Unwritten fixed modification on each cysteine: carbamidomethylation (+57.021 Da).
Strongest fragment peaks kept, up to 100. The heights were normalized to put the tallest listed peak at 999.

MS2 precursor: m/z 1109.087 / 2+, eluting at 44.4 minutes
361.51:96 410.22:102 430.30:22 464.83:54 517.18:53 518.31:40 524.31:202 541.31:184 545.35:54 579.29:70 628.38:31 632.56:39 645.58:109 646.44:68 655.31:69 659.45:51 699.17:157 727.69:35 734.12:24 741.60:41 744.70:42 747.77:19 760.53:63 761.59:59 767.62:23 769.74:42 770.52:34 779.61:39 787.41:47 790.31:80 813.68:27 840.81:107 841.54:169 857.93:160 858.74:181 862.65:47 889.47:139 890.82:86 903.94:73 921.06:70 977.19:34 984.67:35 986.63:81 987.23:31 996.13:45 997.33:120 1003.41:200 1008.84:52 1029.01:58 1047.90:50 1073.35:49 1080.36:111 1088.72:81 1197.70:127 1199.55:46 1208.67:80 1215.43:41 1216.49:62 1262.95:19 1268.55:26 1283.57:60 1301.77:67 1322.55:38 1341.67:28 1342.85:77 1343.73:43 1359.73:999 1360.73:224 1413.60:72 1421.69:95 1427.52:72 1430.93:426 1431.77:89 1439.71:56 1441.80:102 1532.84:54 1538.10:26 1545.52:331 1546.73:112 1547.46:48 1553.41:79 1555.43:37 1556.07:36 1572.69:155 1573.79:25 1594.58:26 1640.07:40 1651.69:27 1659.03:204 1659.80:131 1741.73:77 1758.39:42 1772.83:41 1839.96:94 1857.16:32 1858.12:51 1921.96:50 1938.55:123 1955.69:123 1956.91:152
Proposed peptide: QVMSLIDAPFLLEDNAVVSR - 0.99
Modifications: none | Elemental formula: C98H161N25O31S | Calculated mass: 2216.1511 Da | Intensity explained: 46% | Bonds covered: 8 of 19 | Precursor neutral mass: 2216.159 Da | Residues the ladder does not order: Q1-L5, P9-L12, N15-V17, V18-R20
Fragment matches:
361.51	y3
541.31	b5-H2O
628.38	y6-NH3
645.58	y6
655.31	b6-NH3
760.53	y7
787.41	b7
841.54	b8-NH3
858.74	b8
889.47	y8
984.67	y9-H2O
986.63	y18-H2O++
1197.70	b11-H2O
1341.67	y12-H2O
1342.85	y12-NH3
1343.73	y12-NH3 isotope
1359.73	y12
1360.73	y12 isotope
1430.93	y13
1431.77	y13 isotope
1439.71	b13-H2O
1545.52	y14
1572.69	b14
1573.79	b14 isotope
1659.03	y15
1839.96	b17-NH3
1857.16	b17

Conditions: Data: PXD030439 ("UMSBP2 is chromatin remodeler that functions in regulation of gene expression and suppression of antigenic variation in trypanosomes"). This sample is of Trypanosoma brucei origin. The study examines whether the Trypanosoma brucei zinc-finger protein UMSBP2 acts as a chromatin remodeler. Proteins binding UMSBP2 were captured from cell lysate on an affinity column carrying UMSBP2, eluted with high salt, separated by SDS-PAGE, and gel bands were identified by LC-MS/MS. Sample details: material: cell lysate; treatment: affinity pull-down with TbUMSBP2 bait; extract: high-salt eluate, SDS-PAGE gel band, tryptic digest. For digestion, trypsin was used. Precursors were fragmented using CID; instrument: LTQ Orbitrap. MS2 resolution: low (0.5 m/z tolerance).